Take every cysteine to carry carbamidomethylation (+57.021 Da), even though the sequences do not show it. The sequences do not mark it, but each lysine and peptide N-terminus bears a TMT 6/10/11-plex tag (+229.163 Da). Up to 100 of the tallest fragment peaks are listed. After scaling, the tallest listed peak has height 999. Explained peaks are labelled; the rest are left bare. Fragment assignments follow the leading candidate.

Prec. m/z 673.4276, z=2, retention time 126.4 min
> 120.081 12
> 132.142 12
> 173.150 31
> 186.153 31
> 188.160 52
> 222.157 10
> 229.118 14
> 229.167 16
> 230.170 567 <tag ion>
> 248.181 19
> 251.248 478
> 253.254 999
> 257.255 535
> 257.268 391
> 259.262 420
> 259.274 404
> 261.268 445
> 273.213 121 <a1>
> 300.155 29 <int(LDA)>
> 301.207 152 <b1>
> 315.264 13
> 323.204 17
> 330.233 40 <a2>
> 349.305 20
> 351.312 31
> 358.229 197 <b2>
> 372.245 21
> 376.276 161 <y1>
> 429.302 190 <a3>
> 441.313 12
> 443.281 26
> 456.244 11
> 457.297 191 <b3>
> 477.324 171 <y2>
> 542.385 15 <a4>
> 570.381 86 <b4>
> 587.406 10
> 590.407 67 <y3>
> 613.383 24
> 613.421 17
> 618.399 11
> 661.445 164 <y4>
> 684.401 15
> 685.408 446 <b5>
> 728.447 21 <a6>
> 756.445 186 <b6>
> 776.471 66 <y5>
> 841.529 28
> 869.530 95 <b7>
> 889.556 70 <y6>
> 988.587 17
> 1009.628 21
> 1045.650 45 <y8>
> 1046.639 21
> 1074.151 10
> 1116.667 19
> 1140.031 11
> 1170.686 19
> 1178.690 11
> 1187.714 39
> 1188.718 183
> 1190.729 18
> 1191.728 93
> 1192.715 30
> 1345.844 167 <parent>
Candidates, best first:
* AGVLDALTK (confidence 99%)
Share of listed intensity explained: 41%; Backbone bonds with an ion: 8 of 8; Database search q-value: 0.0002; Species: Mytilus galloprovincialis; Measured neutral mass: 1344.841 Da; Order not fixed by the main ion series: none

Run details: The biological material was derived from Mytilus galloprovincialis. The sample: material: oocytes; multiplexed conditions: seawater control, DMSO 1.5 M, ethylene glycol 1.5 M, each cryoprotectant with flash freezing or monitored slow freezing; fraction: 6. Digestion of the proteins employed trypsin. What were the spectra measured on? LTQ Orbitrap Elite.